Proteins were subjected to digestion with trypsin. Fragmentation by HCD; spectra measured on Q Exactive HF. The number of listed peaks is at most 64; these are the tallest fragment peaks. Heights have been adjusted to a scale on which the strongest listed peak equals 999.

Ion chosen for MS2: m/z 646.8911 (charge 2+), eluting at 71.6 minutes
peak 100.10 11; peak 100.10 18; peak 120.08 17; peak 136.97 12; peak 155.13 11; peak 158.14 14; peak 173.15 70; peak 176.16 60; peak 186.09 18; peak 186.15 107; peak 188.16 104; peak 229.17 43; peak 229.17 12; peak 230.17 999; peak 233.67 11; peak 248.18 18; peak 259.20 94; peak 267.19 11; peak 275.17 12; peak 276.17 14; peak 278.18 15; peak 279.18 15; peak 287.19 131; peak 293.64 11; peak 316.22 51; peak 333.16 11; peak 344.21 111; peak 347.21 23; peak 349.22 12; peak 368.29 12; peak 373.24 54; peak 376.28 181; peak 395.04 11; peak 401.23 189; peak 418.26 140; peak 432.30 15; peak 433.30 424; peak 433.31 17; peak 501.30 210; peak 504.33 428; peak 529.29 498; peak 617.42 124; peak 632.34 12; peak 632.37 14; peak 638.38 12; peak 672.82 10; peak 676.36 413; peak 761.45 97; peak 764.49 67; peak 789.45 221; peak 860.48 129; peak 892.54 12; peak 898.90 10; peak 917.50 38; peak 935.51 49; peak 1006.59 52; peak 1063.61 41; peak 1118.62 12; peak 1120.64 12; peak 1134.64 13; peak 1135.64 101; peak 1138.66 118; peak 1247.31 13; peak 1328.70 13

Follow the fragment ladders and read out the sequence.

The precursor is at m/z 646.8911, its charge is 2+, and its neutral mass is 1291.768 Da.

y ions: C-terminus first, starting mass water plus a proton (19.018):
y1 376.28: +357.26 = K(+229.16)
y2 433.30: +57.02 = G
y3 504.33: +71.03 = A
y4 617.42: +113.09 = L/I
y5 764.49: +147.07 = F
y6 892.54: +128.05 = Q
y? 1006.59: +114.05 = perhaps N, or G + G
Going from the last y ion to the whole peptide (MH+): 286.18 = G with the terminal +229.16

Reading from the N-terminal end, the b series starts at a proton (1.007):
b1 287.19: +286.18 = G with the terminal +229.16
b2 344.21: +57.02 = G
b3 401.23: +57.02 = G
b4 529.29: +128.06 = Q
b5 676.36: +147.07 = F
b6 789.45: +113.09 = L/I
b7 860.48: +71.03 = A
b8 917.50: +57.02 = G
Mass difference, last b ion to MH+ minus H2O: 357.26 = K(+229.16)

[+229.1629]-GGGQFIAGK[+229.1629], calculated mass 1291.765 Da, is the peptide that was matched. The steps do not tell L from I, so the letters chosen there are not shown by the ladders.

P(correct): 99%
Ion assignments:
imm(F)	120.08
internal GQ	186.09
cleaved tag	230.17
a(1)	259.20
b(1)	287.19
a(2)	316.22
internal GQF	333.16
b(2)	344.21
a(3)	373.24
y(1)	376.28
b(3)	401.23
y(2)	433.30
a(4)	501.30
y(3)	504.33
b(4)	529.29
y(4)	617.42
p-NH3++	638.38
b(5)	676.36
a(6)	761.45
y(5)	764.49
b(6)	789.45
b(7)	860.48
y(6)	892.54
b(8)	917.50
y(8)	1006.59